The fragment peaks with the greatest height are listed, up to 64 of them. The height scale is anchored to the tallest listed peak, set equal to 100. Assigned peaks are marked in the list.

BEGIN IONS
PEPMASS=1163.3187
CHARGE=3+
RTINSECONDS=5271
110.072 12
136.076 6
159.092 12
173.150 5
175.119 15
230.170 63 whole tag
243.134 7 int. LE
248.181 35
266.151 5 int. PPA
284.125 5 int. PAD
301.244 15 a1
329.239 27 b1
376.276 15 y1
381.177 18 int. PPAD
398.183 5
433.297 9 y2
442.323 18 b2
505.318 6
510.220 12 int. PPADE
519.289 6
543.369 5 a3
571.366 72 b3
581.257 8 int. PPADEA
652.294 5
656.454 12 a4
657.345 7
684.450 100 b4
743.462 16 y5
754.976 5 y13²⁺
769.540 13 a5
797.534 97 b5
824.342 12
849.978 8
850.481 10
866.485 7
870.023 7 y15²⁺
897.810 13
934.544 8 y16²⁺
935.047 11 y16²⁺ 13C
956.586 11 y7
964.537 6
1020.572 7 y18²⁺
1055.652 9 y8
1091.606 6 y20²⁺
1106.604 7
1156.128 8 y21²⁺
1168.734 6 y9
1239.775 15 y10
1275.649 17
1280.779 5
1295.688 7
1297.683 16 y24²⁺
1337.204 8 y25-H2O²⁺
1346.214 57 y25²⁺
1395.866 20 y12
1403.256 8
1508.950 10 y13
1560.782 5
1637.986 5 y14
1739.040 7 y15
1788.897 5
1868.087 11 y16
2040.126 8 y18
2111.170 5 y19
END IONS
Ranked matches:
1) (tmt)-VLELLPPADEAAGDETEIGVAIVGRPNVGK(tmt) [99%]
PTMs: a TMT 6/10/11-plex tag on the N-terminus and a TMT 6/10/11-plex tag on K30; Explained intensity: 77%; Bond coverage: 22 of 29; Protein match: GTPase Der (der, Q31KP9); Location: 161-190; Measured neutral mass: 3486.934 Da

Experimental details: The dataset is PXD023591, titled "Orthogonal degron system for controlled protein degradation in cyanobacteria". Derived from Synechococcus elongatus PCC 7942 = FACHB-805. The protease here was trypsin.